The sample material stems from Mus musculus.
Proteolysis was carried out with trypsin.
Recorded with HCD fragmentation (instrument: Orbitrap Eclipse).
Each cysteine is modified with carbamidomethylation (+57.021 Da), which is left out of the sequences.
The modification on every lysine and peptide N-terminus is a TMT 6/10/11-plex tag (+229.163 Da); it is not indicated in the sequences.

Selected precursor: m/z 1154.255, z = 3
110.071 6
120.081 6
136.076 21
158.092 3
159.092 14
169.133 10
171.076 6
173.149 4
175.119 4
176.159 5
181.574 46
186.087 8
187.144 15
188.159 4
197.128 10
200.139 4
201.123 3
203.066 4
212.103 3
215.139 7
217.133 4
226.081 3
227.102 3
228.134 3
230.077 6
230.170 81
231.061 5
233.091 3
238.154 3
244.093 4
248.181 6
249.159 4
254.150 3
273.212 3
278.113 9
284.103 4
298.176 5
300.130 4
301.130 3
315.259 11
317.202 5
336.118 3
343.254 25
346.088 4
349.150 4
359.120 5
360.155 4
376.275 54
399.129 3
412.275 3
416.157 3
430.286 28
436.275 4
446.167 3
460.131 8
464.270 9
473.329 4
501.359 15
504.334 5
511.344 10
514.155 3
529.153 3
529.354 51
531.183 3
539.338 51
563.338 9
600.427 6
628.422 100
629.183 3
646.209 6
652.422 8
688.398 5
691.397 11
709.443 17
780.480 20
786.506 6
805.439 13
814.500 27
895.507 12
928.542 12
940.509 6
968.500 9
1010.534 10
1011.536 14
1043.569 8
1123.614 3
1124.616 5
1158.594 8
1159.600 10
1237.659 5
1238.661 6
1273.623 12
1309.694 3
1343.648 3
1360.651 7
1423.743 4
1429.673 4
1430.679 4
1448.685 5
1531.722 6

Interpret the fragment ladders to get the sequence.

A precursor at m/z 1154.255 with charge 3+ means a neutral mass of 3459.743 Da.

The y ions, taken from the C-terminus, build up from water plus a proton (19.018):
y1 376.275: +357.257 = K(+229.16)
y2 539.338: +163.063 = Y
y3 652.422: +113.084 = L/I
y4 709.443: +57.021 = G
y5 780.480: +71.037 = A
y6 895.507: +115.027 = D
y7 1010.534: +115.027 = D
y8 1123.614: +113.080 = L/I
y9 1237.659: +114.045 = N
MH+ exceeds the last y ion by 2223.09, corresponding to an open gap

The b series goes from the N-terminus, and its starting value is a proton (1.007):
b1 343.254: +342.247 = L/I with the terminal +229.16
b2 430.286: +87.032 = S
b3 529.354: +99.068 = V
b4 628.422: +99.068 = V
b5 814.500: +186.078 = W
b6 928.542: +114.042 = N
b7 1043.569: +115.027 = D
b8 1158.594: +115.025 = D
b9 1273.623: +115.029 = D
b10 1360.651: +87.028 = S

The complement of y 1237.659 lies 863.45 from b 1360.651: an open gap

So far the sequence reads LSVVWNDDDS[gap 863.45]NLDDAGLYK, with masses in place of the unread parts. L is written for L/I.

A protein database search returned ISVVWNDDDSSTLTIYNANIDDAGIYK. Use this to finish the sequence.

STLTIYNA accounts for the 863.45 gap (calc. 863.439).
Its calculated mass is 3459.745 Da, and the precursor gives 3459.743.

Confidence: 99%
Assigned peaks:
m/z 628.422: b4
m/z 230.170: cleaved tag
m/z 376.275: y1
m/z 539.338: y2
m/z 529.354: b3
m/z 430.286: b2
m/z 814.500: b5
m/z 343.254: b1
m/z 136.076: Imm-Y
m/z 780.480: y5
m/z 709.443: y4
m/z 501.359: a3
m/z 187.144: TL-28 internal
m/z 159.092: Imm-W
m/z 895.507: y6
m/z 1273.623: b9
m/z 928.542: b6
m/z 315.259: a1
m/z 1159.600: b8 13C
m/z 197.128: TL-18 internal
m/z 511.344: b3-18
m/z 1010.534: y7
m/z 278.113: YN internal
m/z 1043.569: b7
m/z 186.087: NA internal
m/z 460.131: NDDD internal
m/z 652.422: y3
m/z 1158.594: b8
m/z 215.139: TL internal
m/z 1360.651: b10
m/z 600.427: a4
m/z 1238.661: y9 13C
m/z 786.506: a5
m/z 230.077: ND internal
m/z 359.120: DDAG internal
m/z 231.061: DD internal
m/z 1237.659: y9
m/z 349.150: YNA internal
m/z 203.066: DS internal
m/z 244.093: DAG internal
m/z 300.130: NAN internal
m/z 200.139: NI-28 internal
m/z 1430.679: b11-18 13C
m/z 1429.673: b11-18
m/z 346.088: DDD internal
m/z 301.130: WN internal
m/z 531.183: WNDD internal
m/z 412.275: b2-18
m/z 158.092: NA-28 internal
m/z 228.134: NI internal
m/z 1123.614: y8
m/z 416.157: WND internal